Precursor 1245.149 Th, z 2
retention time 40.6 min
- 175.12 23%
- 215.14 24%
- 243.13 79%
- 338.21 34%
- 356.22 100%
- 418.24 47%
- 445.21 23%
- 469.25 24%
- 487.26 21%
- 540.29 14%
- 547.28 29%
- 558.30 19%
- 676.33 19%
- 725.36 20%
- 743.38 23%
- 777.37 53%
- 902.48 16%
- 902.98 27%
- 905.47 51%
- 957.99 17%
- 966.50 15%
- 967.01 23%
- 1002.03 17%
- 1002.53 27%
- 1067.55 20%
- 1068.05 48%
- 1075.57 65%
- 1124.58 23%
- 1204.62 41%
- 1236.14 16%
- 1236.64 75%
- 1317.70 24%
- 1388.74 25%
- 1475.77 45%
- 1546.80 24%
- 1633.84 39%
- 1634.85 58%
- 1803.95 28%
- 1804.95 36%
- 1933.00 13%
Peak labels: 175.12 = y1; 215.14 = a2; 243.13 = b2; 338.21 = b3-H2O; 356.22 = b3; 418.24 = y4; 469.25 = b4-H2O; 487.26 = b4; 540.29 = b5-H2O; 547.28 = y5; 558.30 = b5; 676.33 = y6; 725.36 = b7-H2O; 743.38 = b7; 777.37 = y7; 902.48 = y18++; 902.98 = y18++ iso1; 905.47 = y8; 957.99 = y19-NH3++; 966.50 = y19++; 967.01 = y19++ iso1; 1002.03 = y20++; 1002.53 = y20++ iso1; 1067.55 = y21++; 1068.05 = y21++ iso1; 1075.57 = y10; 1204.62 = y11; 1236.14 = prec-H2O++; 1236.64 = prec-NH3++; 1317.70 = y12; 1388.74 = y13; 1475.77 = y14; 1546.80 = y15; 1633.84 = y16; 1634.85 = y16 iso1; 1803.95 = y18; 1804.95 = y18 iso1
Peptide: ELLMAQGLSASALEGLKTEEGSVR [very strong]
Mods: none | Intensity explained: 96% | Neutral mass: 2488.283 Da | Residues whose order the peaks leave open: E1-L2, G15-L16, G21-V23

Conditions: The protein sample was treated with trypsin for digestion. Measured on Orbitrap Fusion.